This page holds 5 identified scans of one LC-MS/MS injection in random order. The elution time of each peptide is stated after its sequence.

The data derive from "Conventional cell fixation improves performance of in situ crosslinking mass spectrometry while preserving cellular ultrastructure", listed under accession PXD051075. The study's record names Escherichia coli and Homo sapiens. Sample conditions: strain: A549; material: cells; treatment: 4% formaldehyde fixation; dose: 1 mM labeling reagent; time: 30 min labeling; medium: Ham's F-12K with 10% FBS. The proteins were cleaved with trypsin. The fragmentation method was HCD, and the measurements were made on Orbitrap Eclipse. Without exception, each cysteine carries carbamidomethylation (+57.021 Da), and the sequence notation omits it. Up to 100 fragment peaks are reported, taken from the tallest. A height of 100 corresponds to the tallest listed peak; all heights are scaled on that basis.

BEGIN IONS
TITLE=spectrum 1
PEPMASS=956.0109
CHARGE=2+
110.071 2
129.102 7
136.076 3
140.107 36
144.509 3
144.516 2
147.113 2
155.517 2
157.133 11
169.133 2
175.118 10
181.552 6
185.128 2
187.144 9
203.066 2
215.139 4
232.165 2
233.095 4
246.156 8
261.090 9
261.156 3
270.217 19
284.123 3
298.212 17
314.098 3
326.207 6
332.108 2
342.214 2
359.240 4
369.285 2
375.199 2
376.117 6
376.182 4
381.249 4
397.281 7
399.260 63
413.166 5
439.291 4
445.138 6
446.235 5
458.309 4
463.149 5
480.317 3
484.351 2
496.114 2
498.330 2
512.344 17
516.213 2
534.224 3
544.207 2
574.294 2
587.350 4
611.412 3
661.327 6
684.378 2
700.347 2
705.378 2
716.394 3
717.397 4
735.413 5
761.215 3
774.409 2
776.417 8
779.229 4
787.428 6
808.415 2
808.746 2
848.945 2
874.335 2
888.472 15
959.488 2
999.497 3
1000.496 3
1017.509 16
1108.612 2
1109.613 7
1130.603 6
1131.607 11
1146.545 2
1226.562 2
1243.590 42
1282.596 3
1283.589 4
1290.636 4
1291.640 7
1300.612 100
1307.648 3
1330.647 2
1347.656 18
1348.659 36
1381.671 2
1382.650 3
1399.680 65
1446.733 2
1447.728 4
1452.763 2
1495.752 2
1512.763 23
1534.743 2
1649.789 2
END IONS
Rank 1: TIK[Propionyl]IVGPEENLSQAEAR 90%
Assignments: 175.118 is y1, 187.144 is a2, 215.139 is b2, 246.156 is y2, 270.217 is internal-IK[Propionyl]-CO, 284.123 is internal-GPE, 298.212 is internal-IK[Propionyl], 375.199 is y3, 381.249 is b3-H2O, 397.281 is internal-K[Propionyl]IV, 399.260 is b3, 413.166 is internal-GPEE, 446.235 is y4, 484.351 is a4, 512.344 is b4, 574.294 is y5, 611.412 is b5, 661.327 is y6, 700.347 is y13²⁺, 774.409 is y7, 848.945 is y15²⁺, 1146.545 is y10, 1226.562 is y11-NH3, 1243.590 is y11, 1282.596 is y12-H2O, 1283.589 is y12-NH3, 1300.612 is y12, 1381.671 is y13-H2O, 1382.650 is y13-NH3, 1399.680 is y13, 1512.763 is y14
RT (min): 105.2

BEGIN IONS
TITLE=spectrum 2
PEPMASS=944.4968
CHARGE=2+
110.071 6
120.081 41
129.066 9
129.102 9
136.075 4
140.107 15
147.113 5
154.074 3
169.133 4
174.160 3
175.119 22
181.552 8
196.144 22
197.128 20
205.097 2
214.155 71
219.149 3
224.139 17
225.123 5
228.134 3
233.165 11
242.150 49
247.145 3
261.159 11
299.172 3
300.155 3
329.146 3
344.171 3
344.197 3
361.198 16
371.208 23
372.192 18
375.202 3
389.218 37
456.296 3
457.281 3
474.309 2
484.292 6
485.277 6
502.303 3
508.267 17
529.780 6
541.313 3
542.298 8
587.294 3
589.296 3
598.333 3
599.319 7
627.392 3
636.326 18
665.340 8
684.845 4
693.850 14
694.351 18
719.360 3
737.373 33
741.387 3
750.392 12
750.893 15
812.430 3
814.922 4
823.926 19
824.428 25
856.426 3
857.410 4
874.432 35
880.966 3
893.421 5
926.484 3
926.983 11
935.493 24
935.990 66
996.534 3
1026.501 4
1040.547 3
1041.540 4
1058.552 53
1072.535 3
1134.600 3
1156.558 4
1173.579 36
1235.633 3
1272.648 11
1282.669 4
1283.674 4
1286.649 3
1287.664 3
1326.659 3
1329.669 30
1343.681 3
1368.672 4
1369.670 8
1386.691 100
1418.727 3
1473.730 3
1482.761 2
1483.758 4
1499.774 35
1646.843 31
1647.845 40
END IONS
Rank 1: QIFLGGVDK[Propionyl]HTQFWR 90%
Assignments: 110.071 is Imm-H, 120.081 is Imm-F, 175.119 is y1, 214.155 is a2, 224.139 is b2-H2O, 225.123 is b2-NH3, 228.134 is internal-LGG, 233.165 is internal-IF-CO, 242.150 is b2, 261.159 is internal-IF, 300.155 is internal-DK[Propionyl], 329.146 is internal-GGVD, 344.171 is y2-NH3, 361.198 is y2, 371.208 is b3-H2O, 372.192 is b3-NH3, 375.202 is internal-FLGG, 389.218 is b3, 474.309 is a4, 484.292 is b4-H2O, 485.277 is b4-NH3, 502.303 is b4, 508.267 is y3, 529.780 is y7²⁺, 541.313 is b5-H2O, 542.298 is b5-NH3, 587.294 is y8²⁺, 598.333 is b6-H2O, 599.319 is b6-NH3, 636.326 is y4, 665.340 is y10²⁺, 684.845 is y11-H2O²⁺, 693.850 is y11²⁺, 694.351 is y11²⁺ M+1, 719.360 is y5-H2O, 737.373 is y5, 741.387 is y12-H2O²⁺, 750.392 is y12²⁺, 750.893 is y12²⁺ M+1, 812.430 is b8-H2O, 814.922 is y13-H2O²⁺, 823.926 is y13²⁺, 824.428 is y13²⁺ M+1, 856.426 is y6-H2O, 857.410 is y6-NH3, 874.432 is y6, 935.493 is p-H2O²⁺, 935.990 is p-NH3²⁺, 1040.547 is y7-H2O, 1058.552 is y7, 1134.600 is b10-NH3, 1156.558 is y8-NH3, 1173.579 is y8, 1235.633 is b11-NH3, 1272.648 is y9, 1329.669 is y10, 1368.672 is y11-H2O, 1369.670 is y11-NH3, 1386.691 is y11, 1482.761 is y12-NH3, 1483.758 is y12-NH3 M+1, 1499.774 is y12, 1646.843 is y13, 1647.845 is y13 M+1
RT (min): 130.2

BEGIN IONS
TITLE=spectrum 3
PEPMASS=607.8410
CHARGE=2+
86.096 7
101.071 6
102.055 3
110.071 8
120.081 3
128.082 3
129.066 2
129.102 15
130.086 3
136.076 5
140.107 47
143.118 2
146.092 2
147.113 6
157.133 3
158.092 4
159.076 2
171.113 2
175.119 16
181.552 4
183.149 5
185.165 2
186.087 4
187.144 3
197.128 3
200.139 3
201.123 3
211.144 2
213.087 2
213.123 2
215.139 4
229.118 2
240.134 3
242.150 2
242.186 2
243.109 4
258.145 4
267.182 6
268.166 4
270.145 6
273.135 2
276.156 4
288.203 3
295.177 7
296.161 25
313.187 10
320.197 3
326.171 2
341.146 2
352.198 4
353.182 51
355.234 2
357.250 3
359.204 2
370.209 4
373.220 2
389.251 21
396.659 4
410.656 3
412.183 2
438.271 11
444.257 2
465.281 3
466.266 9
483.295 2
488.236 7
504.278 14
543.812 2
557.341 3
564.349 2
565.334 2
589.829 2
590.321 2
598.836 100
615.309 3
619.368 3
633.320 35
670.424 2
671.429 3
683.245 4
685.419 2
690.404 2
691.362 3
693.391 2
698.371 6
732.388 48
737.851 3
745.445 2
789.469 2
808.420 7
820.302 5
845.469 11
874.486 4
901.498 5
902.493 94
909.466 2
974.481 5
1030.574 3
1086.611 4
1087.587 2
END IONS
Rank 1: QK[Propionyl]GLVEDTLR 90%
Assignments: 86.096 is Imm-L/I, 101.071 is a1, 102.055 is Imm-E, 143.118 is internal-GL-CO, 158.092 is y1-NH3, 171.113 is internal-GL, 175.119 is y1, 187.144 is internal-TL-CO, 197.128 is internal-TL-H2O, 201.123 is internal-VE-CO, 215.139 is internal-TL, 229.118 is internal-VE, 242.150 is internal-K[Propionyl]G, 288.203 is y2, 295.177 is b2-H2O, 296.161 is b2-NH3, 313.187 is b2, 352.198 is b3-H2O, 353.182 is b3-NH3, 355.234 is internal-K[Propionyl]GL, 370.209 is b3, 389.251 is y3, 465.281 is b4-H2O, 466.266 is b4-NH3, 483.295 is b4, 504.278 is y4, 543.812 is y9²⁺, 564.349 is b5-H2O, 565.334 is b5-NH3, 598.836 is p-H2O²⁺, 615.309 is y5-H2O, 633.320 is y5, 693.391 is b6-H2O, 732.388 is y6, 808.420 is b7-H2O, 845.469 is y7, 902.493 is y8, 909.466 is b8-H2O, 1086.611 is y9
RT (min): 75.6

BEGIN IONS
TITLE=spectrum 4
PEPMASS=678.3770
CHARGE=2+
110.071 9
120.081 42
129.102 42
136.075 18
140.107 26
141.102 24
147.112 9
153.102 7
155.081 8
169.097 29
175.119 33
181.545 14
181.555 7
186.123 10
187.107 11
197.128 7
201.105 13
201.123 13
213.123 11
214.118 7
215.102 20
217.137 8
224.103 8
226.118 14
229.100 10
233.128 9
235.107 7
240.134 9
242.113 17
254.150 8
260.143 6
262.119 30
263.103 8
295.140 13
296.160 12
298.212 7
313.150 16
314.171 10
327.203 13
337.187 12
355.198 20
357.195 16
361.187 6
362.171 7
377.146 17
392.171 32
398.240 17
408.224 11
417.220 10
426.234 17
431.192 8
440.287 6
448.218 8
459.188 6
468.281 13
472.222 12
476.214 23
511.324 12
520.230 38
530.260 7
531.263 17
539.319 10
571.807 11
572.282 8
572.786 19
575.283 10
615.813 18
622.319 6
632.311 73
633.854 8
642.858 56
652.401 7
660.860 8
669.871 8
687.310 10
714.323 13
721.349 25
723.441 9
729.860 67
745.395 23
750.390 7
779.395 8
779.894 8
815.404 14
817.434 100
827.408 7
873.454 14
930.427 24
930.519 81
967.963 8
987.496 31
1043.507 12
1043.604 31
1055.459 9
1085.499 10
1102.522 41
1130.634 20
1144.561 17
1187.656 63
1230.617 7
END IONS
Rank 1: APGSLIK[Propionyl]LQGCR 90%
Assignments: 141.102 is a2, 169.097 is b2, 175.119 is y1, 224.103 is internal-PGS-H2O, 226.118 is b3, 242.113 is internal-PGS, 295.140 is b4-H2O, 313.150 is b4, 355.198 is internal-PGSL, 392.171 is y3, 398.240 is a5, 408.224 is b5-H2O, 426.234 is b5, 468.281 is internal-PGSLI, 511.324 is a6, 520.230 is y4, 539.319 is b6, 633.854 is y11-H2O²⁺, 642.858 is y11²⁺, 652.401 is internal-PGSLIK[Propionyl], 723.441 is b7, 817.434 is y6, 930.519 is y7, 1043.604 is y8, 1130.634 is y9, 1187.656 is y10
RT (min): 84.7

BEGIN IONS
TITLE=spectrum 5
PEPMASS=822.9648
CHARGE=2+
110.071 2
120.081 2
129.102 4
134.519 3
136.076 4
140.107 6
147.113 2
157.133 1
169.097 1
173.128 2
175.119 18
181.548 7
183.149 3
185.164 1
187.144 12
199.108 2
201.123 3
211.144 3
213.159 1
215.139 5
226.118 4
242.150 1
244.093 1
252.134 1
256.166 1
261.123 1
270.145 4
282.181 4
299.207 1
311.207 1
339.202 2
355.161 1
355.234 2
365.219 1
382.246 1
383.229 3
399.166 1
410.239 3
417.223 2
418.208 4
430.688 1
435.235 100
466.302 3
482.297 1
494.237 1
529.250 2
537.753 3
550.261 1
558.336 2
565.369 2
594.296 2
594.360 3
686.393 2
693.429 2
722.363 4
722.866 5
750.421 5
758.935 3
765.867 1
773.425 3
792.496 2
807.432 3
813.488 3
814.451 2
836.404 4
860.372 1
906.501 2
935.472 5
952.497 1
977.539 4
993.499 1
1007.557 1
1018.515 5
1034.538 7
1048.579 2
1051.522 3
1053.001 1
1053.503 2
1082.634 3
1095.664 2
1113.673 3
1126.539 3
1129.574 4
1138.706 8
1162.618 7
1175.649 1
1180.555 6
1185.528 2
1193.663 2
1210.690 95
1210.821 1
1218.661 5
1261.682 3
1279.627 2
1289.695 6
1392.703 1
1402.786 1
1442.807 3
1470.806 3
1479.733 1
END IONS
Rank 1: GAPLAK[Propionyl]VVFRDPYR 90%
Assignments: 120.081 is Imm-F, 136.076 is Imm-Y, 169.097 is internal-AP, 175.119 is y1, 183.149 is internal-PL-CO, 211.144 is internal-PL, 226.118 is b3, 256.166 is internal-AK[Propionyl], 261.123 is internal-PY, 282.181 is internal-APL, 311.207 is a4, 339.202 is b4, 355.234 is internal-AK[Propionyl]V, 382.246 is a5, 410.239 is b5, 417.223 is y3-H2O, 418.208 is y3-NH3, 435.235 is y3, 466.302 is internal-PLAK[Propionyl], 550.261 is y4, 565.369 is internal-PLAK[Propionyl]V, 594.360 is b6, 693.429 is b7, 750.421 is y12-NH3²⁺, 758.935 is y12²⁺, 792.496 is b8, 814.451 is p-NH3²⁺, 836.404 is y6-NH3, 935.472 is y7-NH3, 952.497 is y7, 1034.538 is y8-NH3, 1095.664 is b10, 1193.663 is b11-NH3, 1210.690 is b11, 1218.661 is y9-NH3, 1289.695 is y10-NH3, 1402.786 is y11-NH3, 1442.807 is a13, 1470.806 is b13
RT (min): 110.1